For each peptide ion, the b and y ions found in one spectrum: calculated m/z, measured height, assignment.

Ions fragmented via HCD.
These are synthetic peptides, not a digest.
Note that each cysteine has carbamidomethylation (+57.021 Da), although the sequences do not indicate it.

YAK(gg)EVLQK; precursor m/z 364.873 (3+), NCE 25
147.113 96 y1
194.631 9 y3^2
235.108 39 b2
239.126 9 b3^2
275.171 36 y2
388.255 100 y3
429.756 36 y6^2
465.274 28 y7^2
477.246 20 b3
487.324 36 y4
606.288 25 b4
616.366 70 y5

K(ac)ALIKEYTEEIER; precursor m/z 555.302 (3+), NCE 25
175.119 7 y1
242.150 27 b2
304.162 8 y2
338.169 2 y5^2
355.234 19 b3
363.231 5 b6^2
388.693 8 y6^2
417.246 16 y3
444.763 12 b7^2
468.318 10 b4
470.225 4 y7^2
495.287 13 b8^2
534.746 1 y8^2
546.288 31 y4
559.808 11 b9^2
596.413 2 b5
598.793 31 y9^2
624.330 9 b10^2
655.335 31 y10^2
675.331 34 y5
680.872 1 b11^2
711.877 100 y11^2
725.456 8 b6
747.396 39 y12^2
776.378 25 y6
888.519 8 b7
939.442 9 y7
989.567 4 b8
1068.484 8 y8
1118.609 2 b9
1196.579 2 y9
1247.652 1 b10

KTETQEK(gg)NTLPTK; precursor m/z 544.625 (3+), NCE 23
147.113 13 y1
230.150 4 b2
248.160 8 y2
345.213 100 y3
359.193 6 b3
460.240 7 b4
480.243 46 b7^2
522.788 14 y8^2
537.265 30 b8^2
559.345 30 y5
586.817 4 y9^2
587.789 19 b9^2
588.299 23 b5
637.341 14 y10^2
644.331 67 b10^2
673.388 61 y6
692.857 9 b11^2
701.862 12 y11^2
717.341 22 b6
743.381 28 b12^2
752.386 60 y12^2
915.526 8 y7
959.479 3 b7
1044.568 3 y8

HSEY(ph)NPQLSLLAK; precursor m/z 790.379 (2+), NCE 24
147.113 36 y1
218.150 80 y2
225.098 100 b2
331.234 50 y3
354.141 30 b3
444.318 13 y4
468.666 13 b7^2
525.208 39 b8^2
531.350 45 y5
568.724 18 b9^2
597.170 16 b4
625.266 15 b10^2
644.434 16 y6
681.808 37 b11^2
711.213 73 b5
721.850 76 y12^2
869.545 85 y8
936.325 38 b7
983.588 17 y9
1049.409 46 b8
1226.618 17 y10
1249.525 16 b10
1355.661 67 y11
1362.609 53 b11
1433.646 43 b12
1442.693 59 y12

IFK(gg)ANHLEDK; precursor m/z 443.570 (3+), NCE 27
147.113 26 y1
261.160 12 b2
262.140 21 y2
321.166 4 y5^2
391.182 8 y3
413.222 3 b6^2
413.706 14 y7^2
503.298 5 b3
504.266 14 y4
534.775 70 y8^2
591.799 4 b9^2
608.309 100 y9^2
641.325 5 y5
755.368 9 y6
825.437 5 b6
826.405 25 y7